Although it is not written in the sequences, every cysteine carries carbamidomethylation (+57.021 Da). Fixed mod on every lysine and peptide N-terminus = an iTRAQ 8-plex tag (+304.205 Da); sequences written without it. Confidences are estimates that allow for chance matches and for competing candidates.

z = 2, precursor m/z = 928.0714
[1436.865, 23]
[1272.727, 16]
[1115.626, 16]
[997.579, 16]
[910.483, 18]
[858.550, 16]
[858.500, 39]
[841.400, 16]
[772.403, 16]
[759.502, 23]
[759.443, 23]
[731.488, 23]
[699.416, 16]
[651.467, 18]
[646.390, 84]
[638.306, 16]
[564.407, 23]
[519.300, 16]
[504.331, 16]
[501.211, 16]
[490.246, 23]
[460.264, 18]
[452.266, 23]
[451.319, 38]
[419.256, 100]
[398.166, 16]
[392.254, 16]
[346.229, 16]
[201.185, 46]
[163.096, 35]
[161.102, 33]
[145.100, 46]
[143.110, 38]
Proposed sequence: NLNLVSSTASIK, good, 90%
Modified residues: only the fixed ones; Molecular formula: C67[13C]14H143N21[15N]2O25; Calculated mass: 1854.1036 Da; Precursor mass error: +13.3 ppm; Backbone bonds with an ion: 5 of 11; Measured neutral mass: 1854.128 Da; Residues whose order the peaks leave open: L2-N3, L4-V5, S6-S10
Annotation:
[1436.865, 23] [y11]
[1272.727, 16] [unknown]
[1115.626, 16] [b8-H2O]
[997.579, 16] [y7]
[910.483, 18] [unknown]
[858.550, 16] [b5]
[858.500, 39] [unknown]
[841.400, 16] [unknown]
[772.403, 16] [unknown]
[759.502, 23] [unknown]
[759.443, 23] [unknown]
[731.488, 23] [unknown]
[699.416, 16] [unknown]
[651.467, 18] [unknown]
[646.390, 84] [b3]
[638.306, 16] [unknown]
[564.407, 23] [y2]
[519.300, 16] [unknown]
[504.331, 16] [unknown]
[501.211, 16] [unknown]
[490.246, 23] [unknown]
[460.264, 18] [unknown]
[452.266, 23] [unknown]
[451.319, 38] [y1]
[419.256, 100] [b1]
[398.166, 16] [unknown]
[392.254, 16] [unknown]
[346.229, 16] [unknown]
[201.185, 46] [unknown]
[163.096, 35] [unknown]
[161.102, 33] [unknown]
[145.100, 46] [unknown]
[143.110, 38] [unknown]

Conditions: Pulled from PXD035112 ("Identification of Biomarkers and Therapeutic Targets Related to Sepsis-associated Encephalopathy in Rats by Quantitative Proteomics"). Organism of origin: Rattus norvegicus. Recorded for this sample: strain: Sprague-Dawley; material: whole brain tissue; time: 24 h after surgery; mixed groups: cecal ligation and puncture sepsis and sham surgery. Protease for the digest: trypsin. Tandem mass spectra were obtained on TripleTOF 5600.